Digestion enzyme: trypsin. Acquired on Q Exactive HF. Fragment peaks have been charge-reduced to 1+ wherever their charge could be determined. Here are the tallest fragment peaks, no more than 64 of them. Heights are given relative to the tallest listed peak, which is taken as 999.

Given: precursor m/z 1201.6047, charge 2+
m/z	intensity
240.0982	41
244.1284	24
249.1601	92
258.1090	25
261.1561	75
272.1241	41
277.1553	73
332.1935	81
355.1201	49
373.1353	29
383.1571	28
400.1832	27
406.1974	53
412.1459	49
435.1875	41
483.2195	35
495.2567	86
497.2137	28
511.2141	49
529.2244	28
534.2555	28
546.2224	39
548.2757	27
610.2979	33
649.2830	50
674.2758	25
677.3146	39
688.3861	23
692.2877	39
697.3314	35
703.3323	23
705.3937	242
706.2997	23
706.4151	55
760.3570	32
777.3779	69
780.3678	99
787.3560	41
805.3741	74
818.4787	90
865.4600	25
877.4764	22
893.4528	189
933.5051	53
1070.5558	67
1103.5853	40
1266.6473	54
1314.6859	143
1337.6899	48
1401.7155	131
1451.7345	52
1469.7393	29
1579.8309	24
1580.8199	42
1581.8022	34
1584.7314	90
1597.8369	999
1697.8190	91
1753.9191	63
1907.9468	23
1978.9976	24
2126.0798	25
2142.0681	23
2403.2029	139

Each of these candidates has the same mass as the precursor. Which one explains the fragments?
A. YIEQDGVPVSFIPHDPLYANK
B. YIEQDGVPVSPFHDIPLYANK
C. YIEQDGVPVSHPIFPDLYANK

B fits best. In terms of matched b and y ions, the counts are 19 for A, 22 for B and 17 for C.

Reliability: very high, 99%
Annotated peaks: y14 (1597.8369) | y6 (705.3937) | y11 (1314.6859) | y12 (1401.7155) | a2 (249.1601) | b15 (1697.8190) | y7 (818.4787) | b14 (1584.7314) | y4 (495.2567) | y3 (332.1935) | y2 (261.1561) | b7 (805.3741) | b2 (277.1553) | a7 (777.3779) | y9 (1070.5558) | y16 (1753.9191) | b3 (406.1974) | y8 (933.5051) | b5 (649.2830) | y14-NH3 (1580.8199) | internal-DGV (272.1241) | internal-EQ-H2O (240.0982) | b7-H2O (787.3560) | internal-PFHDI (610.2979) | internal-EQD (373.1353) | b4 (534.2555) | internal-PFHD (497.2137) | internal-QDGV (400.1832) | internal-EQ (258.1090) | y2-NH3 (244.1284) | y18-H2O (1978.9976) | y14-H2O (1579.8309) | b6 (706.2997) | b17 (1907.9468) | b19 (2142.0681) | y16^2 (877.4764)